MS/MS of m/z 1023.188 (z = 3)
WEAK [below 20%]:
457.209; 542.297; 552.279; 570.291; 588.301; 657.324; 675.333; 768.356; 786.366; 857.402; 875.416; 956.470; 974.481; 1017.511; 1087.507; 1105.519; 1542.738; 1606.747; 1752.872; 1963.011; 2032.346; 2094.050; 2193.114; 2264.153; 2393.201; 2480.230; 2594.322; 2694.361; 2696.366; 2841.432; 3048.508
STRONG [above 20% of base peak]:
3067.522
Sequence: EPFTLSEAVMPIPLPERGEDLAEAAQEK [high]
Modified residues: none
Calculated monoisotopic mass: 3066.5220 Da
Explained intensity: 92%
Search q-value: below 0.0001
Order not shown by the fragments: E1-P2, T4-L5, P11-I12, P13-L14, P15-E19, D20-A22, E23-K28
Labelled peaks: b4-H2O (457.209); b5-H2O (570.291); b5 (588.301); b6-H2O (657.324); b6 (675.333); b7-H2O (786.366); b8-H2O (857.402); b8 (875.416); b9-H2O (956.470); b9 (974.481); prec-NH3+++ (1017.511); b10-H2O (1087.507); b10 (1105.519); y14 (1542.738); y16 (1752.872); y18 (1963.011); b19 (2094.050); y20 (2193.114); y21 (2264.153); b22 (2393.201); y23 (2480.230); y25 (2694.361); y26 (2841.432); prec (3067.522)

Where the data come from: Peptides were produced with trypsin as the protease. The mass spectrometer used for acquisition was timsTOF Pro.